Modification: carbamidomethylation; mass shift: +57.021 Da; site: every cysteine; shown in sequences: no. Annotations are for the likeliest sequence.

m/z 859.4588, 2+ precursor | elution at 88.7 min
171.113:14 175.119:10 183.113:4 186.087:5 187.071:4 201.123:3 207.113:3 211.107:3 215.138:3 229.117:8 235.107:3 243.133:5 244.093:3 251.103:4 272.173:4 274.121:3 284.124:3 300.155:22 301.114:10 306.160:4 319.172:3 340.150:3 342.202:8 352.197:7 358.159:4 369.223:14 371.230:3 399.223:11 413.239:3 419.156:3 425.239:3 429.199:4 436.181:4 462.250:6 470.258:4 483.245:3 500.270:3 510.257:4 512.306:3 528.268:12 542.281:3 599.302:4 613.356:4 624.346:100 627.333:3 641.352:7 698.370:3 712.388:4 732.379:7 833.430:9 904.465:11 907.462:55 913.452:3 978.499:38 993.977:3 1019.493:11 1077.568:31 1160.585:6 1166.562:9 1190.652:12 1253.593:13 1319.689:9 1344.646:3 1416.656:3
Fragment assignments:
175.119  y1 +R
272.173  y2 +P
369.223  y3 +P
624.346  y6 +PSA
907.462  y9 +PAD
978.499  y10 +A
1077.568  y11 +V
1190.652  y12 +I
1319.689  y13 +E
171.113  b2 +GL
300.155  b3 +E
399.223  b4 +V
528.268  b5 +E
641.352  b6 +I
352.197  y3-NH3
510.257  b5-H2O
371.230  a4
500.270  a5
613.356  a6
187.071  int(AD)
201.123  int(EV-CO)
211.107  int(EV-H2O)
215.138  int(LE-CO)
229.117  int(EV)
243.133  int(LE)
284.124  int(PAD)
340.150  int(EVE-H2O)
342.202  int(LEV)
358.159  int(EVE)
413.239  int(EIVA)
Peptide matches: {"GLEVEIVAPADPSAPPR": "99%"}
PTMs: none | Molecular formula: C76H124N20O25 | Explained intensity: 71% | Cleavages seen: 11 of 16 | From protein: ABC transporter, periplasmic substrate-binding protein (SPO0050, Q5LWK7) | Neutral mass: 1716.903 Da | Order not fixed by the main ion series: G1-L2, P9-D11, P12-A14

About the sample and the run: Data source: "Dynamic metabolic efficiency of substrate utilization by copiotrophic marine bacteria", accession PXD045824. The study covers Alteromonas macleodii and Ruegeria pomeroyi DSS-3. Protease used: trypsin. Data were collected on Orbitrap Fusion.